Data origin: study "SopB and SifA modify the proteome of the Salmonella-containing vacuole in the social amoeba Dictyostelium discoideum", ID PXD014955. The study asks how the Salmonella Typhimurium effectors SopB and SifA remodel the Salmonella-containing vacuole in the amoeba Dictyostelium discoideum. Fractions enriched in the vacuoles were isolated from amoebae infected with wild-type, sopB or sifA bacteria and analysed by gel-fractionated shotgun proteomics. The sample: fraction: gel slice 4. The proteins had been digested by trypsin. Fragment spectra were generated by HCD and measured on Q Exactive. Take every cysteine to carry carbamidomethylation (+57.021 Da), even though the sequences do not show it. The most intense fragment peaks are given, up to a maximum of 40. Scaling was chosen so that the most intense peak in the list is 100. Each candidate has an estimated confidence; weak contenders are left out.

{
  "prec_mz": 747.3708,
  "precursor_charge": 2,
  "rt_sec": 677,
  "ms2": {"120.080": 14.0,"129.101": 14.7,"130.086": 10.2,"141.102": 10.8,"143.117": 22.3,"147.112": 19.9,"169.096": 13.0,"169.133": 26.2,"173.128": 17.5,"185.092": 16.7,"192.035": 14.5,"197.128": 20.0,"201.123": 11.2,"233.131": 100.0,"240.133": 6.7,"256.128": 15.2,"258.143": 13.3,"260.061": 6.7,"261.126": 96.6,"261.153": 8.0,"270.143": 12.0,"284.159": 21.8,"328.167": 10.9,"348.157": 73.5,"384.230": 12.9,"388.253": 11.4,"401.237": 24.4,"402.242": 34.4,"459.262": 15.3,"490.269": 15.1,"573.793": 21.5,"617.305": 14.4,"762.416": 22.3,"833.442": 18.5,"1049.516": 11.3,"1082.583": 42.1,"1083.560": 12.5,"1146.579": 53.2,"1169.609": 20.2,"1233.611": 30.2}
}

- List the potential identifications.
  1. M(+15.99)ISPSEAGAM(+15.99)VLQK [99%]

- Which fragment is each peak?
    129.101 y1-H2O
  130.086 y1-NH3
  147.112 y1
  173.128 internal-IS-CO
  185.092 internal-SP
  197.128 b2-CH4SO
  201.123 internal-IS
  233.131 a2
  258.143 y2-NH3
  261.126 b2
  284.159 b3-CH4SO
  348.157 b3
  388.253 y3
  573.793 y11^2+
  617.305 y12^2+
  762.416 y7
  1049.516 y10
  1082.583 y11-CH4SO
  1146.579 y11
  1169.609 y12-CH4SO
  1233.611 y12

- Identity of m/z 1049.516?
  The ion observed at m/z 1049.516 is y10. It represents the last 10 residues (SEAGAMVLQK), charge 1+.

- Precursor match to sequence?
  From the calculated m/z, 747.3706, an error of +0.3 ppm follows.

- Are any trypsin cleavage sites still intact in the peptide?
  No.

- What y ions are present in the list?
  y1, y3, y7, y10, y11 and y12.